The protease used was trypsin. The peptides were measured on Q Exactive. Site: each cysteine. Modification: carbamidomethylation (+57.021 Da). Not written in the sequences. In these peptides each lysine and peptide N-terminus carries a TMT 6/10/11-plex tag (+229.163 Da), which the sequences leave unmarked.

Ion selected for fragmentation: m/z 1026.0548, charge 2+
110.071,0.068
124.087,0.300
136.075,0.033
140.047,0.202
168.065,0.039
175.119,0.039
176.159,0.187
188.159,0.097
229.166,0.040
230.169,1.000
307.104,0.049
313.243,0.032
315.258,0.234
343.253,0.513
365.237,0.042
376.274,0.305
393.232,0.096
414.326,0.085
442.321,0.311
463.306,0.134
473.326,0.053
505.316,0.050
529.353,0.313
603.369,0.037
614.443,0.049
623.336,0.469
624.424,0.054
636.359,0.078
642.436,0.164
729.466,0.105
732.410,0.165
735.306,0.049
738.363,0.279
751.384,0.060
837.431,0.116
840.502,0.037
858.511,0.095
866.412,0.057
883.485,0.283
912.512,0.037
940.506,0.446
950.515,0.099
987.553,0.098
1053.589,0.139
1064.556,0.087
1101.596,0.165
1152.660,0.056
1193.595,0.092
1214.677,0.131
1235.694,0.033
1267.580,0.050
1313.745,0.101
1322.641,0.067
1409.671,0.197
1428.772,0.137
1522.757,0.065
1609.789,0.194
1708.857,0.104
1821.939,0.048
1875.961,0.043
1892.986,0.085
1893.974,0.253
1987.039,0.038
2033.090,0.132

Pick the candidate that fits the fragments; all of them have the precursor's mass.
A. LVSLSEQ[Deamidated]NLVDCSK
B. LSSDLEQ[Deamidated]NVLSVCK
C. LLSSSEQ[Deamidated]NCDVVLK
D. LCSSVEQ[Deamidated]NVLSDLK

A = LVSLSEQ[Deamidated]NLVDCSK.

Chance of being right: 99%
Peak identities:
cleaved tag 230.17
a1 315.26
b1 343.25
y1 376.27
a2 414.33
b2 442.32
y2 463.31
b3 529.35
a4 614.44
y3 623.34
b4-H2O 624.42
b4 642.44
b5 729.47
y4 738.36
y5 837.43
b6-H2O 840.50
b6 858.51
y6 950.52
b7 987.55
y7 1064.56
b8 1101.60
y8 1193.60
b9 1214.68
b10 1313.75
y9 1322.64
y10 1409.67
b11 1428.77
y11 1522.76
y12 1609.79
y13 1708.86